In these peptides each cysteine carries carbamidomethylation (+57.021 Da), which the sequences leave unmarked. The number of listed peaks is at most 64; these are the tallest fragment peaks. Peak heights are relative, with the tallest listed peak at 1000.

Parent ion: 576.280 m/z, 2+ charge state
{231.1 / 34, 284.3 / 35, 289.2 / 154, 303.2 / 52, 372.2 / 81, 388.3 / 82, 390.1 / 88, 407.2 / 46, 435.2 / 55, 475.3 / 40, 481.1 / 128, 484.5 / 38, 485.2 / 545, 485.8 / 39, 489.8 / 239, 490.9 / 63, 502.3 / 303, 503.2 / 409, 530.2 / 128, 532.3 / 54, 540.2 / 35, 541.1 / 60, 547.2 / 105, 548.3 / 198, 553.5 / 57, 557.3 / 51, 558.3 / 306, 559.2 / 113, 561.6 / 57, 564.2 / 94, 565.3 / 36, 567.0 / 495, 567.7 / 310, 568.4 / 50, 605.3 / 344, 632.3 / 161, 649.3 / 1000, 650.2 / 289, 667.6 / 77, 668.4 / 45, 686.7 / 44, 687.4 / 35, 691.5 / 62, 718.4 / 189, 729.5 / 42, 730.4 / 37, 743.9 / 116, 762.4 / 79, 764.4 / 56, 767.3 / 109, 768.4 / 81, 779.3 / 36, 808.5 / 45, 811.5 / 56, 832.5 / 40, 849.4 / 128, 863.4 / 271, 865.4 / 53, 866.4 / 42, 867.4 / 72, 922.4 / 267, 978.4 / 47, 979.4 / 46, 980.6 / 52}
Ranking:
* [+42.0106]-MESLFNVNR 0.99
Modified residues: acetylation on the N-terminus; Molecular formula: C49H78N14O16S; Cleavages seen: 7 of 8; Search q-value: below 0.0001; Source protein: Lipid droplet-regulating VLDL assembly factor AUP1 (A0A8W8IKZ9)
Fragment matches: 649.3 (y5), 485.2 (b4-H2O or y4-NH3), 567.0 (prec-H2O^2), 503.2 (b4), 502.3 (y4), 863.4 (b7), 489.8 (y8^2), 632.3 (y5-NH3 or b5-H2O), 289.2 (y2), 849.4 (y7), 390.1 (b3), 388.3 (y3), 372.2 (b3-H2O), 762.4 (y6), 764.4 (b6), 303.2 (b2), 832.5 (y7-NH3)

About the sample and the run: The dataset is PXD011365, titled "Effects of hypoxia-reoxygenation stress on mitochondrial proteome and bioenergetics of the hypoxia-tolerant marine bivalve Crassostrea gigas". This one is from Magallana gigas. Experimental condition: material: gill mitochondria; extract: phosphoprotein-enriched mitochondrial proteins. Protein digestion was performed with trypsin. Fragmented using CID. Fragments were measured at unit resolution, so match them within 0.5 m/z.